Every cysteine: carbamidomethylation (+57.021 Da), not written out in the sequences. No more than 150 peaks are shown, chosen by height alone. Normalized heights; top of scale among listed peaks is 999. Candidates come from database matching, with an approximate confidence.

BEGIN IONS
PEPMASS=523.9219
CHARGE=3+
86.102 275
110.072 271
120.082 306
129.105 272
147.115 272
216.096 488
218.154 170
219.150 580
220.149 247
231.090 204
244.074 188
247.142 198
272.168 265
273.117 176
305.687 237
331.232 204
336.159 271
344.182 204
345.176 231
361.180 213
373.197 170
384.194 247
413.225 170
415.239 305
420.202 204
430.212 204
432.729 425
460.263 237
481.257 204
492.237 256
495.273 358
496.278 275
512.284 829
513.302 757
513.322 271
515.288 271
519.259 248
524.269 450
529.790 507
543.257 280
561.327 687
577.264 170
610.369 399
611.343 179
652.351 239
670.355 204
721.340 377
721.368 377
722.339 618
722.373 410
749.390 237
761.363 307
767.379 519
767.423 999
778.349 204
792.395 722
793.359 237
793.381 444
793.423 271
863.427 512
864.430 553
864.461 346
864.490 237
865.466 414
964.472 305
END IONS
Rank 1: VFSANSTAACTELAK (prob. 0.99)
Mods: only the fixed ones; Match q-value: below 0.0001; Protein match: Phosphoribosyl pyrophosphate synthase-associated protein 1 (PRPSAP1, Q14558); Position in protein: 10-24; Precursor neutral mass: 1568.744 Da; Order not fixed by the main ion series: V1-F2, S3-N5, T11-E12
Matched peaks: y1+ at 147.115, y2+ at 218.154, y3+ at 331.232, y5+ at 561.327, y6+ at 721.368, y6++ at 361.180, y7+ at 792.395, y8+ at 863.427, y9+ at 964.472, b2+ at 247.142, b5+ at 519.259, b8-NH3+ at 761.363, a2+ at 219.150, int. TEL at 344.182, imm(F) at 120.082, y8+ iso1 at 864.430

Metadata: This sample is of Homo sapiens origin. Recorded for this sample: material: induced pluripotent stem cells; strain: 32R1-P32. For digestion, trypsin was used. MS instrument: TripleTOF 5600.